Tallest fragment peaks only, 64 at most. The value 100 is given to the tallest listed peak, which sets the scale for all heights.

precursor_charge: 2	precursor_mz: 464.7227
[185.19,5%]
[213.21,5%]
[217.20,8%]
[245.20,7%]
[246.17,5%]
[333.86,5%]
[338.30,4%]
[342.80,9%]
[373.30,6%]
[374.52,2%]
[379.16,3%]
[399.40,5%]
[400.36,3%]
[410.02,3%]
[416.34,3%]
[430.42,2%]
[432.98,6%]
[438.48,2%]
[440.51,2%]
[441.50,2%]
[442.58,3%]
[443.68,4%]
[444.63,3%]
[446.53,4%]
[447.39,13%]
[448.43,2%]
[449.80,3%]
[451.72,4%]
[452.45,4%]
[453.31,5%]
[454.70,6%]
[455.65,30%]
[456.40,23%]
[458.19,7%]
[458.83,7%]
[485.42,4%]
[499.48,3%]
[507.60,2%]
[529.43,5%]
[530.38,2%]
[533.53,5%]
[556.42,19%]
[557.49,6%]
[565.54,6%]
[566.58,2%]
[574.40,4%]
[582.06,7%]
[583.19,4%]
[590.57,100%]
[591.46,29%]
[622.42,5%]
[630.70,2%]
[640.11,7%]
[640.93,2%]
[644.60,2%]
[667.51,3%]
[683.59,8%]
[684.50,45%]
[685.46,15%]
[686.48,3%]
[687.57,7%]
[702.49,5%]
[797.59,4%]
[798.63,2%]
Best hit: MLQAM[+15.9949]YR [near certain, 98%]
Molecular formula: C39H65N11O11S2; Theoretical neutral mass: 927.4306 Da; Mass error: +0.2 ppm; Explained intensity: 32%; Bonds covered: 5 of 6; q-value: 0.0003; Neutral mass: 927.431 Da; Order taken from the database: Y6-R7
Peak labels: 338.30 y_2 | 485.42 y_3 | 556.42 y_4 | 684.50 y_5 | 342.80 y_5 2+ | 797.59 y_6 | 245.20 b_2 | 373.30 b_3 | 574.40 b_5-NH3 | 217.20 a_2 | 455.65 precursor-H2O 2+ | 557.49 y_4 isotope | 685.46 y_5 isotope | 798.63 y_6 isotope

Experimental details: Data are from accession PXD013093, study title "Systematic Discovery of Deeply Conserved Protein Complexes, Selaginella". The sample material stems from Selaginella moellendorffii. Recorded for this sample: run type: fraction series; material: green tissue; extract: native protein extract, size exclusion chromatography; fraction: SEC fraction 20. Enzymatic digestion was performed using trypsin. Recorded on Orbitrap Fusion Lumos. Fragment m/z values are accurate only to about 0.5.